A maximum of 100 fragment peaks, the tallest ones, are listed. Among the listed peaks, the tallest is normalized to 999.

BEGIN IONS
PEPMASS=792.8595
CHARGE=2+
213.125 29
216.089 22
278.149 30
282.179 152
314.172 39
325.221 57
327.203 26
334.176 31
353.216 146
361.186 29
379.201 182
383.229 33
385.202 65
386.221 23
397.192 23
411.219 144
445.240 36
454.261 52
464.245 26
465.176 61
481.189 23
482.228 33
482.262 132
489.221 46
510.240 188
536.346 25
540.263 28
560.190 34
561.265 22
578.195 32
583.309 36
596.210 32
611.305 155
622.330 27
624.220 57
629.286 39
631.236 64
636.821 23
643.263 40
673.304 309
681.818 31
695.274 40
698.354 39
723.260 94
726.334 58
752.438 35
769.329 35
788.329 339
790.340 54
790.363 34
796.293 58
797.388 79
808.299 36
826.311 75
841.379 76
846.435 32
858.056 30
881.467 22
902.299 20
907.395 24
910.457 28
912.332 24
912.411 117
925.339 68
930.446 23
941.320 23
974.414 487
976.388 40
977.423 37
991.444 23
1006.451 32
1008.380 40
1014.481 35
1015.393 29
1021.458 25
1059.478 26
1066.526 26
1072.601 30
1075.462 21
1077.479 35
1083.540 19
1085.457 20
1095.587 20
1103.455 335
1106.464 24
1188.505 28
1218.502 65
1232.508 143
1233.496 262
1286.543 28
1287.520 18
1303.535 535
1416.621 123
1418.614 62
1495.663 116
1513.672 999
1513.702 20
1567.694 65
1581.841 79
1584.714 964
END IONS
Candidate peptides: {"APLAEEWDYMTMK": "99%"}
Precursor error: +2.8 ppm
Matched intensity: 66%
Bonds covered: 10 of 12
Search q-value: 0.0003
Protein match: Amine oxidase [flavin-containing] B (Maob, Q8BW75)
Protein positions: 137-149
Observed mass: 1583.704 Da
Marked peaks:
* 379.201 = y_3+
* 510.240 = y_4+
* 673.304 = y_5+
* 788.329 = y_6+
* 974.414 = y_7+
* 1103.455 = y_8+
* 1232.508 = y_9+
* 1303.535 = y_10+
* 1416.621 = y_11+
* 1513.672 = y_12+
* 282.179 = b_3+
* 353.216 = b_4+
* 482.262 = b_5+
* 611.305 = b_6+
* 797.388 = b_7+
* 912.411 = b_8+
* 1075.462 = b_9+
* 361.186 = y_3-H2O+
* 1085.457 = y_8-H2O+
* 643.263 = y_10-H2O++
* 1495.663 = y_12-H2O+
* 464.245 = b_5-H2O+
* 1188.505 = b_10-H2O+
* 583.309 = a_6+
* 1584.714 = precursor+
* 314.172 = int(LAE)
* 465.176 = int(WDY)

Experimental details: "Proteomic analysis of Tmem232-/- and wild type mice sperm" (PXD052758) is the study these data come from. The sample analysed here came from Mus musculus. Conditions of this sample: material: sperm from caudal epididymis; time: 8 weeks old; multiplexed genotypes: Tmem232 knockout and wild type. Protein cleavage by trypsin. Instrument used: timsTOF Pro. Charge deconvolution was applied to those fragments whose charge was readable.